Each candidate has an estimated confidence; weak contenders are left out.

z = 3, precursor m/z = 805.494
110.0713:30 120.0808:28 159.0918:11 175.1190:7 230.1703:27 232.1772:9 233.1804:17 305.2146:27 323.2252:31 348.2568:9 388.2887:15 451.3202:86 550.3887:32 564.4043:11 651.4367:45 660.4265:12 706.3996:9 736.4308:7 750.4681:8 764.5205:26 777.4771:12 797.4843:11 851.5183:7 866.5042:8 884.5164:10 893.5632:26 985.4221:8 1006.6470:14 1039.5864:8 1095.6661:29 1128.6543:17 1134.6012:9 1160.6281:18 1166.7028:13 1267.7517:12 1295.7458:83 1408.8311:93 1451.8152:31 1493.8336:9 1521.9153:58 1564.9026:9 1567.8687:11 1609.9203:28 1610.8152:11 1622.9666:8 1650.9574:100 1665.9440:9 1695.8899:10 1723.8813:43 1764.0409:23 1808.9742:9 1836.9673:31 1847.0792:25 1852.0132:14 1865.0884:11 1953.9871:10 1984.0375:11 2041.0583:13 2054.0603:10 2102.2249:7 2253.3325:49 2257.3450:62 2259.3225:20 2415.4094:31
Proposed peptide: [+304.2071]-QK[+304.2071]TEAELLELTVK[+304.2071] - almost certain
Monoisotopic mass: 2413.4614 Da; Matched intensity: 48%; Precursor neutral mass: 2413.460 Da; Order taken from the database: Q1-E4
Peak labels:
110.0713 30 ?
120.0808 28 ?
159.0918 11 ?
175.1190 7 ?
230.1703 27 ?
232.1772 9 ?
233.1804 17 ?
305.2146 27 cleaved tag
323.2252 31 ?
348.2568 9 ?
388.2887 15 ?
451.3202 86 y1
550.3887 32 y2
564.4043 11 ?
651.4367 45 y3
660.4265 12 ?
706.3996 9 ?
736.4308 7 ?
750.4681 8 ?
764.5205 26 y4
777.4771 12 ?
797.4843 11 ?
851.5183 7 ?
866.5042 8 ?
884.5164 10 ?
893.5632 26 y5
985.4221 8 ?
1006.6470 14 y6
1039.5864 8 ?
1095.6661 29 b4
1128.6543 17 ?
1134.6012 9 ?
1160.6281 18 ?
1166.7028 13 b5
1267.7517 12 a6
1295.7458 83 b6
1408.8311 93 b7
1451.8152 31 ?
1493.8336 9 ?
1521.9153 58 b8
1564.9026 9 ?
1567.8687 11 ?
1609.9203 28 ?
1610.8152 11 ?
1622.9666 8 a9
1650.9574 100 b9
1665.9440 9 ?
1695.8899 10 ?
1723.8813 43 ?
1764.0409 23 b10
1808.9742 9 ?
1836.9673 31 ?
1847.0792 25 b11-H2O
1852.0132 14 ?
1865.0884 11 b11
1953.9871 10 ?
1984.0375 11 ?
2041.0583 13 ?
2054.0603 10 ?
2102.2249 7 ?
2253.3325 49 ?
2257.3450 62 ?
2259.3225 20 ?
2415.4094 31 ?

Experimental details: The sample derives from Rattus norvegicus. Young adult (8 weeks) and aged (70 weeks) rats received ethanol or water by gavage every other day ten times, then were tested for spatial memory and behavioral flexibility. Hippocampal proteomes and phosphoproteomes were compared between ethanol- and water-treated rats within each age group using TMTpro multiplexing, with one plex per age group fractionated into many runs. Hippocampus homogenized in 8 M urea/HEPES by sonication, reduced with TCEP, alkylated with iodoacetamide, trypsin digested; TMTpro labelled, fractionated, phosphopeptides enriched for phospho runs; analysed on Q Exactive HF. The sample: material: hippocampus; time: aged (70 weeks old at start); tmt mix: ethanol gavage and water gavage rats; fraction: 4. Peptides were produced with trypsin as the protease. Tandem mass spectra were obtained on Q Exactive HF.